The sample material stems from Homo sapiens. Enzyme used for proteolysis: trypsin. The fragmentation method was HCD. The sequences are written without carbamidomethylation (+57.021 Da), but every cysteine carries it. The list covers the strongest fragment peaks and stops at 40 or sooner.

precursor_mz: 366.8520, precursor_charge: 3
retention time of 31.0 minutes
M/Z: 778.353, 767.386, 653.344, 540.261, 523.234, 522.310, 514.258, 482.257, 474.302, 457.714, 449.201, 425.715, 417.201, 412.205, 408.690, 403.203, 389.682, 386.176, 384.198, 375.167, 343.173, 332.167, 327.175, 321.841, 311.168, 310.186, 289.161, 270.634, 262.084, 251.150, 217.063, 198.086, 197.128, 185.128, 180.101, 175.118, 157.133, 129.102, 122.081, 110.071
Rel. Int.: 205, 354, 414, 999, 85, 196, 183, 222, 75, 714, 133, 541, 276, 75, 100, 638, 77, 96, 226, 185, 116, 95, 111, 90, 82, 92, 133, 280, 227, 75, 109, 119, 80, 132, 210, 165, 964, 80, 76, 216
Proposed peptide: ALM(+15.99)NLHNNR
Assignment confidence: 99%
Theoretical neutral mass: 1097.5400 Da; Share of listed intensity explained: 78%; Bond coverage: 8 of 8; Residues the ladder does not order: none
Annotation:
110.071,Imm-H
157.133,a(2)
175.118,y(1)
185.128,b(2)
251.150,int(LH)
262.084,int(M(+15.99)N)
270.634,y(4)^2+
289.161,y(2)
327.175,y(5)^2+
343.173,y(8)^3+
375.167,int(LM(+15.99)N)
384.198,y(6)^2+
386.176,y(3)-NH3
403.203,y(3)
425.715,y(7)-CH4SO^2+
449.201,y(7)-NH3^2+
457.714,y(7)^2+
482.257,y(8)-CH4SO^2+
514.258,y(8)^2+
523.234,y(4)-NH3
540.261,y(4)
653.344,y(5)
767.386,y(6)